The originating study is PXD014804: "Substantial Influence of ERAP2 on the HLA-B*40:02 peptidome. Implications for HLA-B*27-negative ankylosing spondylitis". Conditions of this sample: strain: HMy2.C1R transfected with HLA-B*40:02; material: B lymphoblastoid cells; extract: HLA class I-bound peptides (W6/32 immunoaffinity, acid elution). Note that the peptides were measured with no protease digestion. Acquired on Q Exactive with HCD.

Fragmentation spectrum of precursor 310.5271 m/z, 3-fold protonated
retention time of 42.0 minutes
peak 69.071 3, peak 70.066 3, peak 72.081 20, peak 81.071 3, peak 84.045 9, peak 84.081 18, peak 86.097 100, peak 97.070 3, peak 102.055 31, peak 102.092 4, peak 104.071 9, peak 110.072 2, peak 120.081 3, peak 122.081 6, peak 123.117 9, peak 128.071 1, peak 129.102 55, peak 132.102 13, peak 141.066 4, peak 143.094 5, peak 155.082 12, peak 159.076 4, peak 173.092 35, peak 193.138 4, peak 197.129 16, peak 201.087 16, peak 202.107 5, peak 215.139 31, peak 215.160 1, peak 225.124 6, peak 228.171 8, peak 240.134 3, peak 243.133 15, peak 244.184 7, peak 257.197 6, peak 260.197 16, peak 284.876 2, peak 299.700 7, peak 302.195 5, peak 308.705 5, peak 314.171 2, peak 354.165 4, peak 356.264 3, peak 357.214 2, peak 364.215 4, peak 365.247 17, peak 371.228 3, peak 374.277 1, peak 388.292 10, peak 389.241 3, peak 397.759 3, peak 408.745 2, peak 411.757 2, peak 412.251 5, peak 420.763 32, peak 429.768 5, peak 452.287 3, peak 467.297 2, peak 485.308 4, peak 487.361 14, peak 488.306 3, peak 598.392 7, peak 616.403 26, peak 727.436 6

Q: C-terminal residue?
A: L/I (leucine or isoleucine).

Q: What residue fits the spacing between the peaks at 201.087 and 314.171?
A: A residue mass of 113.084, that of leucine or isoleucine (L/I), matches the observed gap of 113.084.

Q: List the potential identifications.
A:
1) AELEVKKL 95%
2) AEIKVKEL 5%
Different peptides fit this precursor.

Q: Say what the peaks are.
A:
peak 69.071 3 ?, peak 70.066 3 ?, peak 72.081 20 imm V, peak 81.071 3 ?, peak 84.045 9 imm E-H2O, peak 84.081 18 imm K-NH3, peak 86.097 100 imm L/I, peak 97.070 3 ?, peak 102.055 31 imm E, peak 102.092 4 ?, peak 104.071 9 ?, peak 110.072 2 ?, peak 120.081 3 ?, peak 122.081 6 ?, peak 123.117 9 ?, peak 128.071 1 ?, peak 129.102 55 ?, peak 132.102 13 y1, peak 141.066 4 ?, peak 143.094 5 ?, peak 155.082 12 ?, peak 159.076 4 ?, peak 173.092 35 a2, peak 193.138 4 ?, peak 197.129 16 ?, peak 201.087 16 b2, peak 202.107 5 ?, peak 215.139 31 EL-CO internal, peak 215.160 1 ?, peak 225.124 6 EL-H2O internal, peak 228.171 8 VK internal, peak 240.134 3 ?, peak 243.133 15 EL internal, peak 244.184 7 y4(2+), peak 257.197 6 KK internal, peak 260.197 16 y2, peak 284.876 2 ?, peak 299.700 7 y5-H2O(2+), peak 302.195 5 ?, peak 308.705 5 y5(2+), peak 314.171 2 b3, peak 354.165 4 ?, peak 356.264 3 VKK internal, peak 357.214 2 EVK internal, peak 364.215 4 ?, peak 365.247 17 y6(2+), peak 371.228 3 ?, peak 374.277 1 ?, peak 388.292 10 y3, peak 389.241 3 ?, peak 397.759 3 ?, peak 408.745 2 ?, peak 411.757 2 ?, peak 412.251 5 ?, peak 420.763 32 y7-H2O(2+), peak 429.768 5 y7(2+), peak 452.287 3 ?, peak 467.297 2 ?, peak 485.308 4 EVKK internal, peak 487.361 14 y4, peak 488.306 3 ?, peak 598.392 7 y5-H2O, peak 616.403 26 y5, peak 727.436 6 ?

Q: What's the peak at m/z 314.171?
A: m/z 314.171 represents b3, namely the first 3 residues (AEL), charge 1+.

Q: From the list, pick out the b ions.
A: b2 and b3.

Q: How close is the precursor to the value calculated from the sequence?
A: Theoretical m/z = 310.5271, thus error = +0.1 ppm.